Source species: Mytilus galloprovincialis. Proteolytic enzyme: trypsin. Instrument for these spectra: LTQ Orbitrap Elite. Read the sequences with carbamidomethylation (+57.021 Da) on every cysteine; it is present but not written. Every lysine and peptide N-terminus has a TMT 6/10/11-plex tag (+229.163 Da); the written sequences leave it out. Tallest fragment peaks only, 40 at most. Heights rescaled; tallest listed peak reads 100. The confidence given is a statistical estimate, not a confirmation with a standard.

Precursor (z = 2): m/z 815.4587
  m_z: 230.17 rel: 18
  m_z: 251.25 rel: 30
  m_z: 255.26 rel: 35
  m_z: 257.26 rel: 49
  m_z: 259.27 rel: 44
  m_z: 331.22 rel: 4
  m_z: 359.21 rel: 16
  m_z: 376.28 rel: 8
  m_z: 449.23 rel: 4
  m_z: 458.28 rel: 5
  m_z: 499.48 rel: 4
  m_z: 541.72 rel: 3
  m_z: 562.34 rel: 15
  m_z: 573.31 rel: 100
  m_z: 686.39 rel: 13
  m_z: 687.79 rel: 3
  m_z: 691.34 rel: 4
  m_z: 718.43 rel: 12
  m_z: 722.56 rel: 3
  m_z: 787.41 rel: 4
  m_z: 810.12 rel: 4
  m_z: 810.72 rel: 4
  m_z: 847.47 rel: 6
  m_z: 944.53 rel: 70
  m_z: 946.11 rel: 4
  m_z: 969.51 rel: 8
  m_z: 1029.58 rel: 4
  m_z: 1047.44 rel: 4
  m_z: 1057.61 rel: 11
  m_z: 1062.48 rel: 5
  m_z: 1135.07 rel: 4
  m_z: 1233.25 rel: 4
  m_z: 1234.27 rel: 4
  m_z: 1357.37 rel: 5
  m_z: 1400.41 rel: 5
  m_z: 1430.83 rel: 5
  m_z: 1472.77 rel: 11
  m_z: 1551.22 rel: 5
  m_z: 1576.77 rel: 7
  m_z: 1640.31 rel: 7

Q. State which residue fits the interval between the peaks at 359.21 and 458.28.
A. The residue matching the gap of 99.07 is valine (V), residue mass 99.07.

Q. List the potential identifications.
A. EVDIPEGVGEK
Chance of being right: 99%

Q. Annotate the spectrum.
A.
- cleaved tag, 230.17
- a1, 331.22
- b1, 359.21
- y1, 376.28
- b2, 458.28
- y3, 562.34
- b3, 573.31
- b4, 686.39
- y5, 718.43
- y6, 847.47
- y7, 944.53
- b7, 969.51
- y8, 1057.61

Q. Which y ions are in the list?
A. y1, y3, y5, y6, y7 and y8.

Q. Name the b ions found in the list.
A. b1, b2, b3, b4 and b7.

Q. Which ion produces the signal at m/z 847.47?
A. For m/z 847.47, the assignment is y6: the last 6 residues (EGVGEK), charge 1+.

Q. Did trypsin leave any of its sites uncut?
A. The peptide contains none.